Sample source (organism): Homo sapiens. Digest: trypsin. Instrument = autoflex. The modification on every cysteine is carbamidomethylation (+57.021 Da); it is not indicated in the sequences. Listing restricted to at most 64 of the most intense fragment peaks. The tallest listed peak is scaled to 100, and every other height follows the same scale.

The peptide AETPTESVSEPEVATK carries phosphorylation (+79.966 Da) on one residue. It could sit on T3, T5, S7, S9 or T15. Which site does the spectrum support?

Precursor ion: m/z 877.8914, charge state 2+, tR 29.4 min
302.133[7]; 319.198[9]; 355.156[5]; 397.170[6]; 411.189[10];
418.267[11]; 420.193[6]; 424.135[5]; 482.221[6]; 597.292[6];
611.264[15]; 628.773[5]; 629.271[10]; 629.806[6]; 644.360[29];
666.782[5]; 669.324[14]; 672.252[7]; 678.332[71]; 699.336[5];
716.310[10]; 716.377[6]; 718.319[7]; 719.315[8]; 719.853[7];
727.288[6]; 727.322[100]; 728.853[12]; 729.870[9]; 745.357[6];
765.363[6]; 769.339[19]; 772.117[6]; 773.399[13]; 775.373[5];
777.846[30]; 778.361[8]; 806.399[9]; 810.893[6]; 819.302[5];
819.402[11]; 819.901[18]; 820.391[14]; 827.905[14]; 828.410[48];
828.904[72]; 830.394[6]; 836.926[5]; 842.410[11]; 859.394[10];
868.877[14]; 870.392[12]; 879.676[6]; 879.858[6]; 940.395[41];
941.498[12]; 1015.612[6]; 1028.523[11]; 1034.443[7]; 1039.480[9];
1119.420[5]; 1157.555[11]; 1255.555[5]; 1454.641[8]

The modification lies on S9, hence AETPTESVS[Phospho]EPEVATK. Putting the modification on S9 matches b7 at 716.310, y8 at 940.395 and y9 at 1039.480; putting it on S7 does not. Placement on S9 fits b6 at 629.271, b7 at 716.310 and y8 at 940.395; placement on T5 does not. Placement on S9 fits b6 at 629.271, y13^2+ at 727.322 and y8 at 940.395; placement on T3 does not.

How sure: 0.99
Annotated peaks:
y13^2+ 727.322
precursor-H3PO4^2+ 828.904
y13-H3PO4^2+ 678.332
y8 940.395
y14^2+ 777.846
y6 644.360
y14-NH3^2+ 769.339
b6-H2O 611.264
precursor-H2O^2+ 868.877
y7 773.399
y14-H3PO4^2+ 728.853
y9-H3PO4 941.498
y11-H3PO4 1157.555
y4 418.267
y10-H3PO4 1028.523
y8-H3PO4 842.410
b6 629.271
b7 716.310
y3 319.198
y9 1039.480
y13-H2O^2+ 718.319
b3 302.133
y12-H3PO4^2+ 629.806
b5-H2O 482.221
y11 1255.555